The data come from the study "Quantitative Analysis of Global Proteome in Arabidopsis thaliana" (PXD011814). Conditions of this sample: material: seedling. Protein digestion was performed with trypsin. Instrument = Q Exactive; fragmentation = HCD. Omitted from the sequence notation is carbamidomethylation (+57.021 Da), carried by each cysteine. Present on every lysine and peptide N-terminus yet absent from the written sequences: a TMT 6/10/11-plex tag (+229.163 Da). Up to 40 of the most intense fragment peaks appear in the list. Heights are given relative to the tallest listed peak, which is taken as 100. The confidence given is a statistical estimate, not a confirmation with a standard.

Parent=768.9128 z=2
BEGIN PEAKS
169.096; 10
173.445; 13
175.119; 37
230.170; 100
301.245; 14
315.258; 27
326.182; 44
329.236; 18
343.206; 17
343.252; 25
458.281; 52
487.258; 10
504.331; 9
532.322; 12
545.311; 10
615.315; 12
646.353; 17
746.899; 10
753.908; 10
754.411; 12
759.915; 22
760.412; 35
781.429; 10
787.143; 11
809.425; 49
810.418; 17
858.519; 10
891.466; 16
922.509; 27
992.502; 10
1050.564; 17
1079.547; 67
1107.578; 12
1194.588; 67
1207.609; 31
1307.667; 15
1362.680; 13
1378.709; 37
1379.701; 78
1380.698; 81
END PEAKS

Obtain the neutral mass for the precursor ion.
By the relation M = (m/z − 1.00728) × 2, M is 1535.811 Da.

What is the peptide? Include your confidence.
- IDSTYIQGSPAR | secure, 99%

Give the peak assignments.
175.119,y1
343.206,y3
487.258,y5
615.315,y6
891.466,y8
992.502,y9
1079.547,y10
1194.588,y11
343.252,b1
458.281,b2
545.311,b3
646.353,b4
809.425,b5
922.509,b6
1050.564,b7
1107.578,b8
326.182,y3-NH3
315.258,a1
781.429,a5
759.915,p-H2O²⁺
760.412,p-NH3²⁺
169.096,PA internal
230.170,whole tag

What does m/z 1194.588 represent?
m/z 1194.588 is identified as y11, representing the last 11 residues (DSTYIQGSPAR), charge 1+.

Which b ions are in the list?
b1, b2, b3, b4, b5, b6, b7 and b8.